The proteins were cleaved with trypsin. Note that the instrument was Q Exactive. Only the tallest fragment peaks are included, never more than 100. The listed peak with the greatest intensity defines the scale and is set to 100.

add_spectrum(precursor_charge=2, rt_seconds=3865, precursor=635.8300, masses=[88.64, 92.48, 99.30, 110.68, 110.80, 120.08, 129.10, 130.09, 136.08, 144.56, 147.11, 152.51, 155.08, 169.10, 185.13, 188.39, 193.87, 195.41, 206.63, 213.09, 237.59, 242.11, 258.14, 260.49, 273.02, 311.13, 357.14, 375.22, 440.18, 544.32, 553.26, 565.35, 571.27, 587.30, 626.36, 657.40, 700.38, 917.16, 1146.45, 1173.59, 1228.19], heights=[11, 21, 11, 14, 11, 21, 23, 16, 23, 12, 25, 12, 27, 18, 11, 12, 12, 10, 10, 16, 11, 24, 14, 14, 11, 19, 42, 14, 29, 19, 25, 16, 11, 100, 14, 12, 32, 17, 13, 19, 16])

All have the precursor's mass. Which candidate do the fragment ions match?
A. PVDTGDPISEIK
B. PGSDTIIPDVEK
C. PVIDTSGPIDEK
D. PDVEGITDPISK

It's B: PGSDTIIPDVEK. Ion matches (b and y): 3 for A, 9 for B, 3 for C and 4 for D.

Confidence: 99%
Peaks accounted for: 129.10 [y1-18] | 130.09 [y1-17] | 147.11 [y1] | 155.08 [b2] | 213.09 [int PD] | 242.11 [b3] | 258.14 [y2-18] | 357.14 [b4] | 375.22 [y3] | 440.18 [b5-18] | 553.26 [b6-18] | 571.27 [b6] | 587.30 [y5] | 700.38 [y6] | 1173.59 [y11]